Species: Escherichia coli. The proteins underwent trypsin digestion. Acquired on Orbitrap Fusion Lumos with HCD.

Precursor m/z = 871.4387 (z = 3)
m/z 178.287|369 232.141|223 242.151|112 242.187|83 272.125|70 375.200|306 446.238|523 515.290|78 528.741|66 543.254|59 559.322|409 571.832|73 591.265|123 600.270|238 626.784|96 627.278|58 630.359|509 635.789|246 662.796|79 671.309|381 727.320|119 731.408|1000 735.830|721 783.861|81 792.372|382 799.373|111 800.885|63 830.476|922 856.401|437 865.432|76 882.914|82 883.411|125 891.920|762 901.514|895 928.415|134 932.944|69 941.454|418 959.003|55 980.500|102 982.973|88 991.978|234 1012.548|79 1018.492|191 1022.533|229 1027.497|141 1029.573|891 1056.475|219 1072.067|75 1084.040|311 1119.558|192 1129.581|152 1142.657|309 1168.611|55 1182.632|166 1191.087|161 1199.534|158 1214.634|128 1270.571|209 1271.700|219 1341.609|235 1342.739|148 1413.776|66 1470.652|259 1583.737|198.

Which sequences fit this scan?
ERQEQQEQE[+14.0157]AAELQAVTAIAE[+14.0157]GR (prob. 0.90)

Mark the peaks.
y2 (232.141); int. LQ (242.151); int. QE[+14.0157] (272.125); y3 (375.200); y4 (446.238); y10^2+ (515.290); b8^2+ (528.741); b4 (543.254); y5 (559.322); y11^2+ (571.832); b9-18^2+ (591.265); b9^2+ (600.270); b10-18^2+ (626.784); b10-17^2+ (627.278); y6 (630.359); b10^2+ (635.789); b11-17^2+ (662.796); b5 (671.309); b12-17^2+ (727.320); y7 (731.408); b12^2+ (735.830); b13-17^2+ (783.861); b13^2+ (792.372); b6 (799.373); y8 (830.476); b14^2+ (856.401); p-18^3+ (865.432); b15-18^2+ (882.914); b15-17^2+ (883.411); b15^2+ (891.920); y9 (901.514); b7 (928.415); b16-17^2+ (932.944); b16^2+ (941.454); b17-18^2+ (982.973); b17^2+ (991.978); y10-17 (1012.548); b18-18^2+ (1018.492); b18^2+ (1027.497); y10 (1029.573); b8 (1056.475); b19^2+ (1084.040); b20^2+ (1119.558); y11 (1142.657); b21^2+ (1191.087); b9 (1199.534); b10 (1270.571); y12 (1271.700); b11 (1341.609); y13 (1342.739); y14 (1413.776); b12 (1470.652); b13 (1583.737)

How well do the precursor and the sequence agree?
That is an error of +4.0 ppm, since the calculated m/z is 871.4352.

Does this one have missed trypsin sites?
The sequence shows 1: after R2.

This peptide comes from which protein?
DNA-directed RNA polymerase subunit omega (rpoZ, P0A802), residues 68 to 90.